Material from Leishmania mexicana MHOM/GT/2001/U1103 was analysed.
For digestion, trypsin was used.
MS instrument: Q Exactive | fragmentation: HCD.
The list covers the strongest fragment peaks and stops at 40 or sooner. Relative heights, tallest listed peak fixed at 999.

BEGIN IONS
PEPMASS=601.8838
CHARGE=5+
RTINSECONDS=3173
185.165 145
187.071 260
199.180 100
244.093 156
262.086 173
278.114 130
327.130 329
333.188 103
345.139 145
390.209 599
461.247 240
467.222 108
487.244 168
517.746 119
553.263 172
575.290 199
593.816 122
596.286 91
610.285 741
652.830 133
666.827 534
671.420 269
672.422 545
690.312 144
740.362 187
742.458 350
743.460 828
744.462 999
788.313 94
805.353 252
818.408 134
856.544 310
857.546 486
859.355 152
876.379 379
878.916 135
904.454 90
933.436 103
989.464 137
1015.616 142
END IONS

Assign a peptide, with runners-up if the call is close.
  GLC[Carbamidomethyl]RPPHDTANLFYGGM[Oxidation]LLADDNAGSAR: secure, 99%

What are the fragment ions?
187.071 → AD internal
262.086 → GGM[Oxidation] internal
278.114 → YGG internal
333.188 → y(3)
390.209 → y(4)
461.247 → y(5)
467.222 → b(8)++
487.244 → b(4)
517.746 → b(9)++
553.263 → b(10)++
575.290 → y(6)
610.285 → b(11)++
666.827 → b(12)++
690.312 → y(7)
740.362 → b(13)++
788.313 → y(8)-NH3
818.408 → b(7)
859.355 → y(9)-NH3
876.379 → y(9)
878.916 → b(16)++
933.436 → b(8)
989.464 → y(10)

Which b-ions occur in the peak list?
b4, b7, b8, b9, b10, b11, b12, b13 and b16.

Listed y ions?
y3, y4, y5, y6, y7, y9 and y10.

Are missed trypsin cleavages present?
Missed sites: 0.

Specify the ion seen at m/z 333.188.
The annotation at m/z 333.188 is y(3), which stands for the last 3 residues (SAR), charge 1+.